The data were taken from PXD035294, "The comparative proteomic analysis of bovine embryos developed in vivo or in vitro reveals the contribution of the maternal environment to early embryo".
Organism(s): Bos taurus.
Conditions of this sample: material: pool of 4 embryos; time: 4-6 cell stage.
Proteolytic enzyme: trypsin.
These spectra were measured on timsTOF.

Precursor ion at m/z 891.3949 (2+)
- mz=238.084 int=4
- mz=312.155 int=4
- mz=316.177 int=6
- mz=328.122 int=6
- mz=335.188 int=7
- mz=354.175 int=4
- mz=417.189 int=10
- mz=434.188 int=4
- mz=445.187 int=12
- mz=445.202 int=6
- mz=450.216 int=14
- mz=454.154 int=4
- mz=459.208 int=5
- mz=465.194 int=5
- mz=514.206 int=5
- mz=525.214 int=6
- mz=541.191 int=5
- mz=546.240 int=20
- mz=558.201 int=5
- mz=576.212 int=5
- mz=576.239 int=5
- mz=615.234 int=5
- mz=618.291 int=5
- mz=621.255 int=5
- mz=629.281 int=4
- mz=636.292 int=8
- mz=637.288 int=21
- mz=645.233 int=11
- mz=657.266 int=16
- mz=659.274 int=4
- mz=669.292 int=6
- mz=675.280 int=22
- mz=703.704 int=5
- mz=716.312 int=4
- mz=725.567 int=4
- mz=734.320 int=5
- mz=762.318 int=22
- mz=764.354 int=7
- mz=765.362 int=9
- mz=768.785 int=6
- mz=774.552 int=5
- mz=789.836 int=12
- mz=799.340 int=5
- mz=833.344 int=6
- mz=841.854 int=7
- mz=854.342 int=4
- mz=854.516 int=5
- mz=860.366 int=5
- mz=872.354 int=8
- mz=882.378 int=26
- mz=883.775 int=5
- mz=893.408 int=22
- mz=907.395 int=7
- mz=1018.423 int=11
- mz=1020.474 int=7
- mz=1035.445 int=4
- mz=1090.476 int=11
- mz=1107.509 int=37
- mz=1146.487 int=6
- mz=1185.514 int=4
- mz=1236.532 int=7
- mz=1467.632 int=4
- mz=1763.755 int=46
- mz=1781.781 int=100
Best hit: VSEETESQQQWDTSK
Estimated confidence: 0.99
PTMs: none
Formula: C73H112N20O32
Theoretical neutral mass: 1780.7752 Da
Intensity explained: 57%
Cleavages seen: 9 of 14
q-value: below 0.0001
Precursor neutral mass: 1780.775 Da
Order not fixed by the main ion series: S2-E4, T13-K15
Peaks accounted for:
335.188 → y3
445.187 → b4
450.216 → y4
546.240 → b5
618.291 → y5-H2O
636.292 → y5
657.266 → b6-H2O
669.292 → y11^2
675.280 → b6
734.320 → a7
762.318 → b7
764.354 → y6
789.836 → y13-NH3^2
833.344 → y14-NH3^2
841.854 → y14^2
872.354 → b8-H2O
882.378 → p-H2O^2
1018.423 → b9
1020.474 → y8
1090.476 → y9-NH3
1107.509 → y9
1146.487 → b10
1236.532 → y10
1781.781 → p